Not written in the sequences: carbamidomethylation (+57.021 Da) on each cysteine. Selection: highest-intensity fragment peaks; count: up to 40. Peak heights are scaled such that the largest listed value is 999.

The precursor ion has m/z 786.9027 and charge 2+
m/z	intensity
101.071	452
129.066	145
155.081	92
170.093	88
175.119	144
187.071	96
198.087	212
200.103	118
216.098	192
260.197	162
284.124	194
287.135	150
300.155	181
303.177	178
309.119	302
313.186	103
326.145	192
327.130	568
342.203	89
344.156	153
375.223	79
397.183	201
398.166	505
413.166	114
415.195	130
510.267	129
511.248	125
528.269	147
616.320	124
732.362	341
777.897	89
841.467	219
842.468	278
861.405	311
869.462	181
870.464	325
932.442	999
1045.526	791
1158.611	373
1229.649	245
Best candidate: QSQALIAEAQTEAGR
Chance of being right: 0.99
Modified residues: none
Elemental formula: C64H109N21O25
Monoisotopic mass: 1571.7903 Da
Mass error: +0.3 ppm
Matched intensity: 72%
Bond coverage: 9 of 14
Observed mass: 1571.791 Da
Ion assignments: 932.442: y9, 1045.526: y10, 327.130: b3-NH3, 398.166: b4-NH3, 101.071: a1, 1158.611: y11, 732.362: y7, 861.405: y8, 1229.649: y12, 198.087: b2-H2O, 397.183: b4-H2O, 216.098: b2, 326.145: b3-H2O, 303.177: y3, 344.156: b3, 287.135: internal SQA, 129.066: internal AG, 175.119: y1, 415.195: b4, 510.267: b5-H2O, 511.248: b5-NH3, 200.103: internal QA, 313.186: internal QAL, 777.897: precursor-H2O^2

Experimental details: Organism of origin: Synechococcus elongatus PCC 7942 = FACHB-805. Sample details: strain: PCC 7942; material: isolated thylakoid membranes; genotype: wild type; medium: BG11; treatment: growth light (40 µmol photons m-2 s-1); time: 14 days. The protease here was trypsin. Instrument for these spectra: Q Exactive.